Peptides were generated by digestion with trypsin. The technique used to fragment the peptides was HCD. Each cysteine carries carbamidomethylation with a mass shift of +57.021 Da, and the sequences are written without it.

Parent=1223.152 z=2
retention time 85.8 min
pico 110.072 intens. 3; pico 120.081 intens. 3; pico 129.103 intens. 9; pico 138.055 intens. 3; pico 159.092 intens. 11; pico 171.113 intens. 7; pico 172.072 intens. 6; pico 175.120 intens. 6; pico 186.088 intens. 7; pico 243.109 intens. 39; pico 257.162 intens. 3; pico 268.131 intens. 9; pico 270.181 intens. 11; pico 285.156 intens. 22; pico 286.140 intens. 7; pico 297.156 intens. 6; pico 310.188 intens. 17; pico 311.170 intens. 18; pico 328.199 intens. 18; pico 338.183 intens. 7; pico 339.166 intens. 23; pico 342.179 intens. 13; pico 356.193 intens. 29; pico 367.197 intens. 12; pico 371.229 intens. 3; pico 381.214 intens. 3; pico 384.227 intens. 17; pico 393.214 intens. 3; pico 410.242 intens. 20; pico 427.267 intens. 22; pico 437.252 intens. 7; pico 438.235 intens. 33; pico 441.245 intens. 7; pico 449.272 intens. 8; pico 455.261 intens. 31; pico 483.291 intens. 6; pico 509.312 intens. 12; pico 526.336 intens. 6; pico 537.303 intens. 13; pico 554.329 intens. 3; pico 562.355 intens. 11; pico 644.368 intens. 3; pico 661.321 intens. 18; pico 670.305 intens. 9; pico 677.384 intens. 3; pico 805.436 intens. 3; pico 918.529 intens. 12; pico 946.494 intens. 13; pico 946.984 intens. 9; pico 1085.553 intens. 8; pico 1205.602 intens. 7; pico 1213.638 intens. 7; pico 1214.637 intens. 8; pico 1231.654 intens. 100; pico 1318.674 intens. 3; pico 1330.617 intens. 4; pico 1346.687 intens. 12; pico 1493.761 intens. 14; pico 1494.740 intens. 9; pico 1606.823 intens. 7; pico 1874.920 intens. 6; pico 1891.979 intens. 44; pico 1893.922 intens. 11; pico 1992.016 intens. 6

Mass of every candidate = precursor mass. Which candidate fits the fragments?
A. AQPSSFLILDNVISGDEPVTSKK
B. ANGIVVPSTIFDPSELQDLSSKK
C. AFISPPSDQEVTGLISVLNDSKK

Result: B, ANGIVVPSTIFDPSELQDLSSKK. A count of matched b and y ions gives 2 for A, 17 for B and 0 for C.

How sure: probable
Assignments:
immonium F	120.081
y1-18	129.103
int GI	171.113
int NG	172.072
b2	186.088
b3	243.109
int PST-18	268.131
int GIV	270.181
int NGI	285.156
int PST	286.140
a4	328.199
b4-18	338.183
b4-17	339.166
b4	356.193
int NGIV	384.227
a5	427.267
b5-18	437.252
b5-17	438.235
y4	449.272
b5	455.261
a6	526.336
b6-17	537.303
b6	554.329
y5	562.355
int PSTIFD	661.321
int PSELQD	670.305
y6	677.384
y7	805.436
y8	918.529
y17^2	946.494
y11-18	1213.638
b12	1214.637
y11	1231.654
y12	1346.687
y13	1493.761
y14	1606.823
y17-17	1874.920
y17	1891.979